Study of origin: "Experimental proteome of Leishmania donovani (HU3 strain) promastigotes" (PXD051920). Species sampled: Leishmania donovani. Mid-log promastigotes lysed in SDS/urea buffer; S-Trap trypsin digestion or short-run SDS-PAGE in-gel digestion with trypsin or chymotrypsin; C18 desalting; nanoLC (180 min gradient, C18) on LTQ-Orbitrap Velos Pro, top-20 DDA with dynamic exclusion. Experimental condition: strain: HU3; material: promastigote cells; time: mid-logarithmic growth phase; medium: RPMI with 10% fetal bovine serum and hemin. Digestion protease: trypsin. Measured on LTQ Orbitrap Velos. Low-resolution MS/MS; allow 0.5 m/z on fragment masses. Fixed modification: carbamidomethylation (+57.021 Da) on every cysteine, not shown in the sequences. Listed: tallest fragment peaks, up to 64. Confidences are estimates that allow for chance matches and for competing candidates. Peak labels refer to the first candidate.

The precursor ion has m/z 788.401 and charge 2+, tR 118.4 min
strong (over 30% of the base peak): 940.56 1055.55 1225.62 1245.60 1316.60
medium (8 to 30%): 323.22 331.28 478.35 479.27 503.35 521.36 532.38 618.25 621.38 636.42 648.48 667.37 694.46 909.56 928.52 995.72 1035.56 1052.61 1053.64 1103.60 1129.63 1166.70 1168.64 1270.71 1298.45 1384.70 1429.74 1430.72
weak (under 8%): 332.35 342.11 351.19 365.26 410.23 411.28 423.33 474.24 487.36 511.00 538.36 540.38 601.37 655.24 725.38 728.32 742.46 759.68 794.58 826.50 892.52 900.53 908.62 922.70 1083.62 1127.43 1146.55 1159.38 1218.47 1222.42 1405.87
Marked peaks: 1225.62 -> y11, 1055.55 -> y9, 940.56 -> y8, 1316.60 -> b13, 1245.60 -> b12, 636.42 -> b7, 1168.64 -> y10, 521.36 -> b6, 323.22 -> a4, 648.48 -> y6, 1429.74 -> b14, 928.52 -> b9, 1430.72 -> b14+i, 503.35 -> b6-18, 331.28 -> y3, 1146.55 -> b11, 900.53 -> a9, 351.19 -> b4
Proposed peptide: GVGHGIDYESMVAIK 0.99
PTMs: none
Formula: C69H110N18O22S
Matched intensity: 54%
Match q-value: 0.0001
Protein: Isopentenyl-diphosphate delta-isomerase (Type II), putative (CGC20_14125, A0A3Q8IQB4)
Protein positions: 203-217
Species: Leishmania donovani
Stretches of unproven order: G1-H4, Y8-E9, S10-M11